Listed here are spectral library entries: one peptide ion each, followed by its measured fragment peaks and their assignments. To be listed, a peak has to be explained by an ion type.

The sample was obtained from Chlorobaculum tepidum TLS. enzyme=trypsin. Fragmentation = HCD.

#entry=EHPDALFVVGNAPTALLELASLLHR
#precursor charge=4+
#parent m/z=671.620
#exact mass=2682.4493
peak_mz,Abund,ion
243.133,78,int LE
249.098,129,b2-H2O
252.134,159,int APT-H2O
267.108,179,b2
270.145,196,int APT
271.141,124,int VGN
272.160,96,int LAS
284.124,143,int PDA
312.177,158,y2
383.230,168,int PTAL
397.209,101,int PDAL
405.693,100,b7²⁺
425.262,111,y3
532.215,126,b5-H2O
538.347,90,y4
544.278,127,int PDALF
550.226,151,b5
618.379,67,y11²⁺
625.375,272,y5
635.314,73,a6
645.299,82,b6-H2O
663.310,582,b6
696.414,442,y6
708.423,69,y13-H2O²⁺
717.426,477,y13²⁺
752.946,97,y14²⁺
782.382,128,a7
792.367,115,b7-H2O
809.497,412,y7
810.378,1000,b7
838.477,201,y16²⁺
881.447,76,a8
888.011,97,y17²⁺
891.434,88,b8-H2O
909.446,633,b8
938.541,739,y8
1051.625,638,y9
1164.710,362,y10
1235.748,199,y11
1336.791,124,y12
1433.847,304,y13
Confidence: 99%